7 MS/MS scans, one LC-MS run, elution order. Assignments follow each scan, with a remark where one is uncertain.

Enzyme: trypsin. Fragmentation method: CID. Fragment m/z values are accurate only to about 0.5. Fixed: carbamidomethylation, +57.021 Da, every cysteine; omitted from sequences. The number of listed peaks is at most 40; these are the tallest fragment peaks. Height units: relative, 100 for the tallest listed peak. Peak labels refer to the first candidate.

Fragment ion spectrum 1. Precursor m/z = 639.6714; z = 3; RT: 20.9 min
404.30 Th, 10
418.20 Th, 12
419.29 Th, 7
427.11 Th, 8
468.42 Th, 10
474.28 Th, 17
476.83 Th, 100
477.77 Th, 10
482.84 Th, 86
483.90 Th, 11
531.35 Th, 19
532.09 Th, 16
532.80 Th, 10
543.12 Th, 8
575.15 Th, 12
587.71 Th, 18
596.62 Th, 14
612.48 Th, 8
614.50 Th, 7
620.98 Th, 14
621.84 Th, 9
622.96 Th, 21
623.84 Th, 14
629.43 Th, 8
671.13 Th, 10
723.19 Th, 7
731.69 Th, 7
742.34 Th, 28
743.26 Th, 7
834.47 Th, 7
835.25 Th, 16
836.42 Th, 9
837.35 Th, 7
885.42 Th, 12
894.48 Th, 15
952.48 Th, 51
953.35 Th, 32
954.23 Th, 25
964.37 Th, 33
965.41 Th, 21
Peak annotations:
476.83,y9 2+
482.84,b9 2+
531.35,b10 2+
543.12,y5
587.71,b11 2+
614.50,b12-H2O 2+
671.13,y6
723.19,b7
742.34,y7
743.26,y7 isotope
835.25,b16 2+
885.42,b17 2+ or y17-H2O 2+
894.48,y17 2+
952.48,y9
953.35,y9 isotope
964.37,b9
965.41,b9 isotope
Proposed sequence: KGQ[Deamidated]HAAEIQPLAQSHATK with an M+1 precursor
Probability correct: 0.60
Could also be: KGQHAAEIQ[Deamidated]PLAQSHATK with an M+1 precursor (prob. 0.30)
Neutral mass: 1915.992 Da (M+1 peak)

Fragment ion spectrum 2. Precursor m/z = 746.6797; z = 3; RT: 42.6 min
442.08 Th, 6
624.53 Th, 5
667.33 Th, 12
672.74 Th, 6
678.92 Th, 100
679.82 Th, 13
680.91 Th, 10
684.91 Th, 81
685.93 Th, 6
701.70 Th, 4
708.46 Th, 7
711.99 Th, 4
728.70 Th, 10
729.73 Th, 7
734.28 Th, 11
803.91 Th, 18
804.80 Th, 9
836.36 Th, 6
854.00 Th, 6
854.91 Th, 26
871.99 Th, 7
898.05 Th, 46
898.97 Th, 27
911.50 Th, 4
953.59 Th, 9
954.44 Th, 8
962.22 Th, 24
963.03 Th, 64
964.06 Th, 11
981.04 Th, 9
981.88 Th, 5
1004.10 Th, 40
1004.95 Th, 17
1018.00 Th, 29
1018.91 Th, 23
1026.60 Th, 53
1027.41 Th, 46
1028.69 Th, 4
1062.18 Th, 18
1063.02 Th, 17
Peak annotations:
442.08,b4
854.91,y14 2+
963.03,y16 2+
1018.00,y17-H2O 2+
Proposed sequence: LAQESTM[Oxidation]DVENDKQQLDEK with an M+1 precursor
Probability correct: 0.65
Could also be: LAQESTM[Oxidation]DVENDKQ[Deamidated]QLDEK (prob. 0.05); LAQESTM[Oxidation]DVEN[Deamidated]DKQQLDEK (prob. 0.05)
Neutral mass: 2237.017 Da (M+1 peak)

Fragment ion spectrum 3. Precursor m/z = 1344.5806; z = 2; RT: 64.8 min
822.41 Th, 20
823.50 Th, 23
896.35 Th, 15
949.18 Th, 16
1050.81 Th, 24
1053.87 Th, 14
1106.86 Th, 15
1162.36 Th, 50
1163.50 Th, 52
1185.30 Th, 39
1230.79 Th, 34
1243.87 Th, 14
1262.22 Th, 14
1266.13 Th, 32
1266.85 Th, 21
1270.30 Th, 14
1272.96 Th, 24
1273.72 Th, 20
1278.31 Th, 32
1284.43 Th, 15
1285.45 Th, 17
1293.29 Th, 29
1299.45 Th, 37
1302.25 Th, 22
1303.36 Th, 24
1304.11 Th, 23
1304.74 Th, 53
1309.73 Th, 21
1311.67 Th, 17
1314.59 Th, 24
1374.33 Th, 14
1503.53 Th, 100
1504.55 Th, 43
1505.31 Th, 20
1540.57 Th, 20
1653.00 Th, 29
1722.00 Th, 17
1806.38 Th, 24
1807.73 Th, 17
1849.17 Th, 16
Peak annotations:
1050.81,y17 2+
1162.36,y9
1185.30,b10
1230.79,y20 2+
1503.53,y12
1504.55,y12 isotope
1806.38,y15
Proposed sequence: VEYPVMYSTDPEN[Deamidated]GHMFNCIQR
Probability correct: 0.35
Could also be: VEYPVMYSTDPENGHMFN[Deamidated]CIQR (prob. 0.10); VEYPVMYSTDPENGHMFNCIQ[Deamidated]R (prob. 0.05)
Neutral mass: 2687.147 Da

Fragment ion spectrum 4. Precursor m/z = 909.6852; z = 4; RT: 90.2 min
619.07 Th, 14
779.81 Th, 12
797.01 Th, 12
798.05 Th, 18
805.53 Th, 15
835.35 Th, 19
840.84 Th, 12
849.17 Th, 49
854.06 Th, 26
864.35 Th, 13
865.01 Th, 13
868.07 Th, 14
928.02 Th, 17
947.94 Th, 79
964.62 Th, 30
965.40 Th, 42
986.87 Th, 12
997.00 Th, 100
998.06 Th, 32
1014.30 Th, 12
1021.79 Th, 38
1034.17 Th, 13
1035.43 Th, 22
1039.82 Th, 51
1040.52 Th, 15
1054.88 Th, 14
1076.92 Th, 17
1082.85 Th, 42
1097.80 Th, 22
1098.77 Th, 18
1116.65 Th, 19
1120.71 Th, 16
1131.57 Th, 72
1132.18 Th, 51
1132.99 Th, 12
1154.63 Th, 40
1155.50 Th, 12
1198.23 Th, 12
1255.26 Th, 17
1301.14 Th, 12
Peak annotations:
835.35,y7
854.06,b14 2+
864.35,y15 2+
964.62,y8
965.40,y17 2+
1021.79,y18 2+ or b26 3+
1035.43,b8
1054.88,b27 3+
1076.92,b18 2+
1132.18,y29 3+
1154.63,b30 3+
1198.23,b20 2+
1255.26,b22 2+
1301.14,y23 2+
Proposed sequence: KIEFEQFLPMMQAISN[Deamidated]N[Deamidated]KDQGGYEDFVEGLR
Probability correct: 0.40
Could also be: KIEFEQFLPMMQAISN[Deamidated]NKDQ[Deamidated]GGYEDFVEGLR (prob. 0.30); KIEFEQFLPMMQAISNN[Deamidated]KDQ[Deamidated]GGYEDFVEGLR (prob. 0.15); KIEFEQFLPMMQAISN[Deamidated]NKDQGGYEDFVEGLR with an M+1 precursor (prob. 0.05)
Neutral mass: 3634.712 Da

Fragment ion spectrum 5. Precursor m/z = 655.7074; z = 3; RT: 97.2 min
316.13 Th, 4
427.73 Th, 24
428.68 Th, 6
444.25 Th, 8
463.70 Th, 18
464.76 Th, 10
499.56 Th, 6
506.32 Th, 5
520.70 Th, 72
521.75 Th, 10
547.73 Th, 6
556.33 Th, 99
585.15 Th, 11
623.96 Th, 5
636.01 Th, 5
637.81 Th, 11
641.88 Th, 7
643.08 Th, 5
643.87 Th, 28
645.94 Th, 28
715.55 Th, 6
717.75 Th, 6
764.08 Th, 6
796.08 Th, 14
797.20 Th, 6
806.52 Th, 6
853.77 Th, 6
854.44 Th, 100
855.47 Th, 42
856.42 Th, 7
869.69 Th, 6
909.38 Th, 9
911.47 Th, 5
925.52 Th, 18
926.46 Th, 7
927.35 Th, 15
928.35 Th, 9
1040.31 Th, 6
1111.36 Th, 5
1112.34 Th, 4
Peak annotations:
427.73,y8 2+
444.25,y4
463.70,y9 2+
520.70,b9 2+
556.33,b10 2+
585.15,y11 2+
717.75,b13 2+
854.44,y8
855.47,y8 isotope
869.69,y16 2+
909.38,b8-H2O
925.52,y9
927.35,b8
928.35,b8 isotope
1040.31,b9
1111.36,b10
Proposed sequence: INQDPQ[Deamidated]VMLAPLISIALK
Probability correct: 0.30
Could also be: INQ[Deamidated]DPQVMLAPLISIALK (prob. 0.30); IN[Deamidated]QDPQVMLAPLISIALK (prob. 0.25)
Neutral mass: 1964.100 Da

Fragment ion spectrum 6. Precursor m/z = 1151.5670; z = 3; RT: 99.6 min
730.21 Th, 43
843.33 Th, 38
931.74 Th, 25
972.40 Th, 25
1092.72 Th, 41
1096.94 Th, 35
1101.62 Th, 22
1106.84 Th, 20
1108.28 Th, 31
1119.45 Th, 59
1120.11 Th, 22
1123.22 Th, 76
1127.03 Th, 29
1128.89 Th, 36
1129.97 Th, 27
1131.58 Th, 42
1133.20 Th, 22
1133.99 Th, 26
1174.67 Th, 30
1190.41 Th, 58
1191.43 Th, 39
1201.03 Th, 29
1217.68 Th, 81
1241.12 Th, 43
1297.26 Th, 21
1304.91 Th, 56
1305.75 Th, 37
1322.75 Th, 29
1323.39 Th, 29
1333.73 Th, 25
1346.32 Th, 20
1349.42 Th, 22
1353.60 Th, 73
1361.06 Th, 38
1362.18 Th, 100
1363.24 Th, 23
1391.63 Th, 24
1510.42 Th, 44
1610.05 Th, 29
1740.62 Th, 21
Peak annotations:
730.21,y7
843.33,y8
972.40,y9
1119.45,y10
1131.58,b20 2+
1190.41,y11
1191.43,y11 isotope
1304.91,b23 2+
1346.32,y13
1510.42,b27 2+
1610.05,b29 2+
Proposed sequence: SAIRDNNPVVMLENELM[Oxidation]YGVAFELPAEAQSK with an M+1 precursor
Probability correct: 0.20
Could also be: SAIRDNNPVVMLEN[Deamidated]ELM[Oxidation]YGVAFELPAEAQSK (prob. 0.15); SAIRDNNPVVM[Oxidation]LEN[Deamidated]ELMYGVAFELPAEAQSK (prob. 0.15); SAIRDN[Deamidated]NPVVMLENELM[Oxidation]YGVAFELPAEAQSK (prob. 0.10)
Neutral mass: 3451.679 Da (M+1 peak)

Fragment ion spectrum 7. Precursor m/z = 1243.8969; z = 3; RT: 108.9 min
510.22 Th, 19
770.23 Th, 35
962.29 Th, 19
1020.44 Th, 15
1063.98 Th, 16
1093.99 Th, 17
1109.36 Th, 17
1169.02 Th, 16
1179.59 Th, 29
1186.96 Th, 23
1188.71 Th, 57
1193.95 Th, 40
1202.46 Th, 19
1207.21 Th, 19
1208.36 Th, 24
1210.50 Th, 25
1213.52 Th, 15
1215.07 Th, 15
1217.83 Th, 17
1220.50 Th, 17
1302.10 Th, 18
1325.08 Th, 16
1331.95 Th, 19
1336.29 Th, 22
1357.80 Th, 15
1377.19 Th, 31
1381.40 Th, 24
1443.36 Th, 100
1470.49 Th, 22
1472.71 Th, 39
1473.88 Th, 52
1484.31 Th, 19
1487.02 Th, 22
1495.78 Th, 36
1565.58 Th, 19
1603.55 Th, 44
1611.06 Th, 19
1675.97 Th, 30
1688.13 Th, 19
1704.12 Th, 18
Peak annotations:
510.22,y4
770.23,y6
1220.50,b24 2+
1381.40,b13
Proposed sequence: FM[Oxidation]LNGALTIGTMDGANVEMAEEAGEENFFIFGMR with an M+1 precursor
Probability correct: 0.25
Could also be: FM[Oxidation]LNGALTIGTMDGAN[Deamidated]VEMAEEAGEENFFIFGMR (prob. 0.05); FM[Oxidation]LNGALTIGTMDGANVEMAEEAGEEN[Deamidated]FFIFGMR (prob. 0.05)
Neutral mass: 3728.669 Da (M+1 peak)